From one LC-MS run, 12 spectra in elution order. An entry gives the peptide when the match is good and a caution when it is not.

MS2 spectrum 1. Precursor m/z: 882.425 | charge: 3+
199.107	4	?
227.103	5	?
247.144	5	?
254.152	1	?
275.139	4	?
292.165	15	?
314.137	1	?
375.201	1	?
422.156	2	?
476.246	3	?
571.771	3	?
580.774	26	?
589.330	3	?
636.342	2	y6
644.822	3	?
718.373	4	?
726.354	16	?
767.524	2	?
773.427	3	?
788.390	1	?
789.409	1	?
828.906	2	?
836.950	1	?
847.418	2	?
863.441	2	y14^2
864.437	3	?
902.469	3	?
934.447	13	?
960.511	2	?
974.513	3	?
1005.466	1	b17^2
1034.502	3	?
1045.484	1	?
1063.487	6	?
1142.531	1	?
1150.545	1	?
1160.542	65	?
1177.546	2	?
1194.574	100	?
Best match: HDGSHEGTVYFKC[Carbamidomethyl]RHPTGGSFIR
Confidence in the match: very low

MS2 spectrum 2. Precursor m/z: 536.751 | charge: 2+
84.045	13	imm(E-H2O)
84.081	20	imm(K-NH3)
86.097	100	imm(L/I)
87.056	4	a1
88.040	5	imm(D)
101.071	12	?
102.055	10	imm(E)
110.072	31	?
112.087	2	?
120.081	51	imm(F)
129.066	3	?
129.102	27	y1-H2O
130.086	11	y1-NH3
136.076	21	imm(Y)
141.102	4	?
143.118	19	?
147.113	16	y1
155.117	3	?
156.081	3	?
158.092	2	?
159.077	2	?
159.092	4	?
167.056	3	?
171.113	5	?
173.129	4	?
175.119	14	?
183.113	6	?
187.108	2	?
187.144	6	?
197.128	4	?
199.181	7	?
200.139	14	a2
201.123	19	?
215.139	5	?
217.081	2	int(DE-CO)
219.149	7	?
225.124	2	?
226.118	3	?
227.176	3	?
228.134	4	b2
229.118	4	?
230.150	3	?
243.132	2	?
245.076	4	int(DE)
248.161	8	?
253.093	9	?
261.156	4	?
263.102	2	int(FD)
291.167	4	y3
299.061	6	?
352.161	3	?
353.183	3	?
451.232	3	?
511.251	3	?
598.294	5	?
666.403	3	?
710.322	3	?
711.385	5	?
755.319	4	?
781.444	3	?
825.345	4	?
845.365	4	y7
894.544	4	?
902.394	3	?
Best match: [Carbamidomethyl]-GLFDEYGSK
Confidence in the match: very low
Other candidates: GLFDE[Carbamidomethyl]YGSK, very low; GLFD[Carbamidomethyl]EYGSK, very low
The doubt is over which residue is modified.

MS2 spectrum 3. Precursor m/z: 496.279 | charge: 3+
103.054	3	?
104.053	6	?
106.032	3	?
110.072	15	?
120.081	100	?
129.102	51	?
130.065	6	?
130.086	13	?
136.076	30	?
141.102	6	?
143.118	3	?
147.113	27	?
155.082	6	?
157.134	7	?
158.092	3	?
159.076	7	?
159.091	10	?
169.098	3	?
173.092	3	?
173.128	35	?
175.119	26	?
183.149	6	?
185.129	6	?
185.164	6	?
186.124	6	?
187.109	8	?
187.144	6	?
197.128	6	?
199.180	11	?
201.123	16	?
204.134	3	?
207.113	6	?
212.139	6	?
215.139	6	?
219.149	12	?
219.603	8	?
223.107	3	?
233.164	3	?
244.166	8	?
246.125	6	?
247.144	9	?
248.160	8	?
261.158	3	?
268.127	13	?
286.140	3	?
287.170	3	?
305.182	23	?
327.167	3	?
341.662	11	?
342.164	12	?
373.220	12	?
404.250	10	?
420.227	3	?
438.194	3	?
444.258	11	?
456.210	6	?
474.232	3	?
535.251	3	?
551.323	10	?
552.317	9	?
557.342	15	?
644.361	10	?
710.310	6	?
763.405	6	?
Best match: unassigned

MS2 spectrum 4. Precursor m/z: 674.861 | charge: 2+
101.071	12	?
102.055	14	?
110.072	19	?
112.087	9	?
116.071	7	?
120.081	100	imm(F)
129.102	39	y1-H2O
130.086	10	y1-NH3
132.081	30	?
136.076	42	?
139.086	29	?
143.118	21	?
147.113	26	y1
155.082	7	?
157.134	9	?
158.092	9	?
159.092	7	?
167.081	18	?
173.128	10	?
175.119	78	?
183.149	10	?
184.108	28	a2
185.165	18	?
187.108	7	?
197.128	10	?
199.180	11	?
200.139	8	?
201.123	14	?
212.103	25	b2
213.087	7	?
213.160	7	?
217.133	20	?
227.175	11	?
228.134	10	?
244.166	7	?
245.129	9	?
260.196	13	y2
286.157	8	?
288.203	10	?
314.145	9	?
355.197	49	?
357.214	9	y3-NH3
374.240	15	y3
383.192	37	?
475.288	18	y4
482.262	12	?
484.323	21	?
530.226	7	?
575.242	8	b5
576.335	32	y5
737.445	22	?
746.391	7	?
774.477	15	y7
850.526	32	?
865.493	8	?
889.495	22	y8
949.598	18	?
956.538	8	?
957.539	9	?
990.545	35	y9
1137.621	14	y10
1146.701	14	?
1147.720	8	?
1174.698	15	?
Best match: [Carbamidomethyl]-GPFTDVVTTNLK
Confidence in the match: medium

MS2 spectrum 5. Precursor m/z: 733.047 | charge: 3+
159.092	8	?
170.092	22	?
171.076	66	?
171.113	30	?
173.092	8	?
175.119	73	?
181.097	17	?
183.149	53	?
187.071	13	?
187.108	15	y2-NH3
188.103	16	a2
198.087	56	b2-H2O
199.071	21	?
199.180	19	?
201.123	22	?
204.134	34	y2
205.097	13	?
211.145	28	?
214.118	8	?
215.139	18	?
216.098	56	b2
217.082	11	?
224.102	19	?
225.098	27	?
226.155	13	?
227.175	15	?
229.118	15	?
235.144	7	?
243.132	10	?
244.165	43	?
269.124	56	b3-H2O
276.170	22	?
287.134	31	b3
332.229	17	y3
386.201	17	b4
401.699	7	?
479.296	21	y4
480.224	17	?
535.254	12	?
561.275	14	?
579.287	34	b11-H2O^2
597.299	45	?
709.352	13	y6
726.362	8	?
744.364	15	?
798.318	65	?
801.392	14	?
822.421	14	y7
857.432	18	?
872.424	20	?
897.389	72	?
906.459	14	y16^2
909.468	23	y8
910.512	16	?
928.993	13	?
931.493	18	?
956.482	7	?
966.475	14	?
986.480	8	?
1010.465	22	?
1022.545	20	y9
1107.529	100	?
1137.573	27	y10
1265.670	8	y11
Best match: [Carbamidomethyl]-GTAVVNGEFKDLSLDDFKGK
Confidence in the match: medium

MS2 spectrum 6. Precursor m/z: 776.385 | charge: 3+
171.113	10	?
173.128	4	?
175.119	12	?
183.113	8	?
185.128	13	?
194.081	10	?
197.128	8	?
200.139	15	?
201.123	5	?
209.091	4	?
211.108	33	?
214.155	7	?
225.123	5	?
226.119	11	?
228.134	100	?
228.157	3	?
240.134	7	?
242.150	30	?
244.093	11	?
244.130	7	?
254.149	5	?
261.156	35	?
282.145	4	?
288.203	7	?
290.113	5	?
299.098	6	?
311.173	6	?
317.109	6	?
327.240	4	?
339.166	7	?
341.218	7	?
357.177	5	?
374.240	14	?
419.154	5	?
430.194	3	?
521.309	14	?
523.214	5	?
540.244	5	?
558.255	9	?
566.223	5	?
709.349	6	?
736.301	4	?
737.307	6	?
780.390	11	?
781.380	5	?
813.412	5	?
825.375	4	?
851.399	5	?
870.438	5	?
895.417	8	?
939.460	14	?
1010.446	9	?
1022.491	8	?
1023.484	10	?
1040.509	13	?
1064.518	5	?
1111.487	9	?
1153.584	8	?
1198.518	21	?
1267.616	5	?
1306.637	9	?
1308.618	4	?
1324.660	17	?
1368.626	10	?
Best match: unknown

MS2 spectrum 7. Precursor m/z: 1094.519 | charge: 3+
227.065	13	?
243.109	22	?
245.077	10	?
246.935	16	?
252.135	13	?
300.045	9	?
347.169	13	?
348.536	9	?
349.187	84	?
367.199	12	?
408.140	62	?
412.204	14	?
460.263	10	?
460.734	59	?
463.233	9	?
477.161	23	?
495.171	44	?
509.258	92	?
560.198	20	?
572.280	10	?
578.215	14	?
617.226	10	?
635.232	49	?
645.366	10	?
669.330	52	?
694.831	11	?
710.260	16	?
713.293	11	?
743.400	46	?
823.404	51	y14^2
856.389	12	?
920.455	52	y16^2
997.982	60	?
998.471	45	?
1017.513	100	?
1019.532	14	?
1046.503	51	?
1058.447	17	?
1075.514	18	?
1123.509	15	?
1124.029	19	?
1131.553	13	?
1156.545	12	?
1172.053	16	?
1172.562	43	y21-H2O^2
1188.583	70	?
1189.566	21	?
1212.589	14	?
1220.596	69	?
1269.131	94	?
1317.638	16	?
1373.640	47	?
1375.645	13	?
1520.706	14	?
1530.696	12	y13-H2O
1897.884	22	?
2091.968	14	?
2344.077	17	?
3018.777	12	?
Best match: HHSDGSVSLSGHLQPPPVTTEQHGARYAC[Carbamidomethyl]R
Confidence in the match: very low

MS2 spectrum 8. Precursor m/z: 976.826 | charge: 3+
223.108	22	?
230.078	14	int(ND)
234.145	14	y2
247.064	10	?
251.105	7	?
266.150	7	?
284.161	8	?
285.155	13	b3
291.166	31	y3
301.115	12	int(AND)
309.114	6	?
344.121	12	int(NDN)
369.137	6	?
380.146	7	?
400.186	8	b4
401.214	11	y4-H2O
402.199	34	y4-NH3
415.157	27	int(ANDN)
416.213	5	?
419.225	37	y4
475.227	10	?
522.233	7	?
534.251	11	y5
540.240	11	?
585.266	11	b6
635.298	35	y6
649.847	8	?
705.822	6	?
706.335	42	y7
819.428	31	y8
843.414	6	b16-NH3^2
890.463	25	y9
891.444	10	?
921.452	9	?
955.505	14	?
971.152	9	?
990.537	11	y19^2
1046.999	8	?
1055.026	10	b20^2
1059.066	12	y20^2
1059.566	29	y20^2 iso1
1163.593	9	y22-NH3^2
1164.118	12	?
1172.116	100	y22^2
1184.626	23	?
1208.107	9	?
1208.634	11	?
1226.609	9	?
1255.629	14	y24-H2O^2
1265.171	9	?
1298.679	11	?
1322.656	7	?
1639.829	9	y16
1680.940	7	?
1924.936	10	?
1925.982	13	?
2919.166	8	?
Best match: VANDNAPEHALRPGFLSTFALATDQGSK selected as M+1
Confidence in the match: medium
Other candidates: VANDN[Deamidated]APEHALRPGFLSTFALATDQGSK, very low

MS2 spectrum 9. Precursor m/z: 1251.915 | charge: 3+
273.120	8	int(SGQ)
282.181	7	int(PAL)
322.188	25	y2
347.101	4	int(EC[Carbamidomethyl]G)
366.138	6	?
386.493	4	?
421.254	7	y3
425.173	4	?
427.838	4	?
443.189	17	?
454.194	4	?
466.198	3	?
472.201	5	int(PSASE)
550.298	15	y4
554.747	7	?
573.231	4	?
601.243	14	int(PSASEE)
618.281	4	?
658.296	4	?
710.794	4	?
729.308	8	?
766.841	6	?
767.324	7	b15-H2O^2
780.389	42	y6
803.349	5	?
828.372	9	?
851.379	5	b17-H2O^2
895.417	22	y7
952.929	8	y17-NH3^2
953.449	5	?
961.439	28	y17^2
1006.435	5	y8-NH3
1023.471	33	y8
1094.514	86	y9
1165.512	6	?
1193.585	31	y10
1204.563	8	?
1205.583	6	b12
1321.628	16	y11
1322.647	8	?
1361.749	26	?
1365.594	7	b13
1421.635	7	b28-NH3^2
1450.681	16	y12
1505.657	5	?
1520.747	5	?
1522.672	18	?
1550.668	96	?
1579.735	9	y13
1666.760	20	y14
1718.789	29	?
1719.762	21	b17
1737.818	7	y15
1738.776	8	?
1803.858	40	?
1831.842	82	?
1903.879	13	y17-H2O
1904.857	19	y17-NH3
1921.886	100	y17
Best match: [Carbamyl]-ASGQGPGPPRQEC[Carbamidomethyl]GEPALPSASEEQVAQDTEEVFR
Confidence in the match: low

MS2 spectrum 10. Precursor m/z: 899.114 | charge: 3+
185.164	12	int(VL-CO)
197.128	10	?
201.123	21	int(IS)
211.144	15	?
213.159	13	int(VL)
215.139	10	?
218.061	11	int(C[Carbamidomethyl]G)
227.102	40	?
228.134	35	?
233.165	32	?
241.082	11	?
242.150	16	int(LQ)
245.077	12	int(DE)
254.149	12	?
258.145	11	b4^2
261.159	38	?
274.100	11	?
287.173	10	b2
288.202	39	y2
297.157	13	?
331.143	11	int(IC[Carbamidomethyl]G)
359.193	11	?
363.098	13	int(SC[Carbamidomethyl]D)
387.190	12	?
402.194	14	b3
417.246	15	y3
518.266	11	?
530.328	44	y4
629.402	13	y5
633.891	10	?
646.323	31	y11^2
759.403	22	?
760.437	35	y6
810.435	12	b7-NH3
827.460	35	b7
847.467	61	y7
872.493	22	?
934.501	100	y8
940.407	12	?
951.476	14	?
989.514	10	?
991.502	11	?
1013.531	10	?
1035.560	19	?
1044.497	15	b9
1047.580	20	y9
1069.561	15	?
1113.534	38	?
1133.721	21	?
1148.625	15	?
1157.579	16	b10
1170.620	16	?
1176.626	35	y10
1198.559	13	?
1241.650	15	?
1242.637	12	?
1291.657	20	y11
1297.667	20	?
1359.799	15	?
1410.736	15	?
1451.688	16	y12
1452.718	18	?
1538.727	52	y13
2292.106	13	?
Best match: [Carbamidomethyl]-TKDLQAIC[Carbamidomethyl]GISC[Carbamidomethyl]DELSSMVLELR
Confidence in the match: low
Other candidates: TK[Carbamidomethyl]DLQAIC[Carbamidomethyl]GISC[Carbamidomethyl]DELSSMVLELR, very low
The doubt is over which residue is modified.

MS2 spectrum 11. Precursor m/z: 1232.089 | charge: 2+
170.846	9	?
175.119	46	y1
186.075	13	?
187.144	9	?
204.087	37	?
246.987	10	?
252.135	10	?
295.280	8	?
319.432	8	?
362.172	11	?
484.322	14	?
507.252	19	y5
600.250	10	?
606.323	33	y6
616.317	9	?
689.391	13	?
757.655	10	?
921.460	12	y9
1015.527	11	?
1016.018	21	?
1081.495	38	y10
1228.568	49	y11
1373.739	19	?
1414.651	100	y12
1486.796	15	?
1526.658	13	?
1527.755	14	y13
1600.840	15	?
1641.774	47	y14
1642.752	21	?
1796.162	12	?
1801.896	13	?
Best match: VFASSDTINIWFC[Carbamidomethyl]SLDVSASSR selected as M+1
Confidence in the match: fairly high

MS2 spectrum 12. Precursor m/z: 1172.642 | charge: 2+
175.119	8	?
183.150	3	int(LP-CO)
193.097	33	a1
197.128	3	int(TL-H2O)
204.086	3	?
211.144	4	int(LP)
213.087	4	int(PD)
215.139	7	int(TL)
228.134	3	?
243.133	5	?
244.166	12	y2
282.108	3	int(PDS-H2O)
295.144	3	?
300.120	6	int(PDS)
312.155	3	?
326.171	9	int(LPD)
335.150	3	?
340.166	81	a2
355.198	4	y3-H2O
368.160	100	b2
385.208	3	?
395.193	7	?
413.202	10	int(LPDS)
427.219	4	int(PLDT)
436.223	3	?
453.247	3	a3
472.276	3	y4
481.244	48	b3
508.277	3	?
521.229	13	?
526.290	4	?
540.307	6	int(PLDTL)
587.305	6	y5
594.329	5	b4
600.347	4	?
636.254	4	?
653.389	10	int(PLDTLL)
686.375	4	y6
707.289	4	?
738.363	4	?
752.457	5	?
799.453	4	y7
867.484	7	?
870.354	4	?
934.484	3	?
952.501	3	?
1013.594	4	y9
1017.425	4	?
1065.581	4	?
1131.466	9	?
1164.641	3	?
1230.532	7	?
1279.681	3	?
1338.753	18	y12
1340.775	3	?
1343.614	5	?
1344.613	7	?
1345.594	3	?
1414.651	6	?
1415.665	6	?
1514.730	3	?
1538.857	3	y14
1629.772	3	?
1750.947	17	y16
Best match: [Carbamidomethyl]-YFILPDSLPLDTLLVDVEPK
Confidence in the match: medium

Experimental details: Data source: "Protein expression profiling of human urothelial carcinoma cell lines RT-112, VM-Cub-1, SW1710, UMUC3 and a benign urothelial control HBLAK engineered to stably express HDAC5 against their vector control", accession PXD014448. The sample originates from Homo sapiens. Conditions of this sample: strain: HBLAK; material: cultured cells; genotype: empty vector control; health: benign urothelial; medium: CnT-Prime epithelial culture medium. The sample was digested using trypsin. The fragmentation method was HCD, and the measurements were made on Q Exactive.